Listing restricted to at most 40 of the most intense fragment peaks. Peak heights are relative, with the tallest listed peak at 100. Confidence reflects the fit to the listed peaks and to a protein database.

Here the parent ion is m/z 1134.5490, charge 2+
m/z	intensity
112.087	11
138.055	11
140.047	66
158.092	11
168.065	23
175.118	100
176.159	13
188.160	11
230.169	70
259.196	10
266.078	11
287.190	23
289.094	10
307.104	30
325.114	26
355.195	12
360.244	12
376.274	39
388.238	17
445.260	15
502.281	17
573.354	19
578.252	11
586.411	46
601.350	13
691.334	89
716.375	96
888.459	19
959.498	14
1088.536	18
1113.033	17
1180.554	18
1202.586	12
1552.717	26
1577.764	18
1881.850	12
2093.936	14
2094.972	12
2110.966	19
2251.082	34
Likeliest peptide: [TMT6plex]-GTGGVDTAAEGGIFDISNSDR
How sure: secure
Mods: a TMT 6/10/11-plex tag on the N-terminus
Molecular formula: C91[13C]4H151N26[15N]O37
Theoretical neutral mass: 2267.0869 Da
Intensity explained: 61%
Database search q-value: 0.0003
From protein: Creatine kinase (NEMVEDRAFT_v1g239568, A7RNE1)
Protein positions: 304-324
Taxon: Nematostella vectensis
Residues whose order the peaks leave open: T7-A8, I13-D15, S17-D20
Peak annotations:
- 112.087: Imm-R-NH3
- 158.092: y1-NH3+
- 175.118: y1+
- 230.169: tag ion
- 259.196: a1+
- 287.190: b1+
- 360.244: a2+
- 388.238: b2+
- 445.260: b3+
- 502.281: b4+
- 573.354: a5+
- 578.252: y5+
- 601.350: b5+
- 691.334: y6+
- 716.375: b6+
- 888.459: b8+
- 959.498: b9+
- 1088.536: b10+
- 1180.554: y11+
- 1202.586: b12+
- 1552.717: y15+
- 1577.764: b15+

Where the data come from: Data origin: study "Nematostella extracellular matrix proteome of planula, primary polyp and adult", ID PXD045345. Sample from Nematostella vectensis. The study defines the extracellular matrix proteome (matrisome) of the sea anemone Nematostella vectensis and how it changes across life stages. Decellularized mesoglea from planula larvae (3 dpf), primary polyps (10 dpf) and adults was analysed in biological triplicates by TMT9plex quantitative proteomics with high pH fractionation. Experimental condition: material: decellularized mesoglea (extracellular matrix). Proteolysis: trypsin. The spectra were recorded on Q Exactive.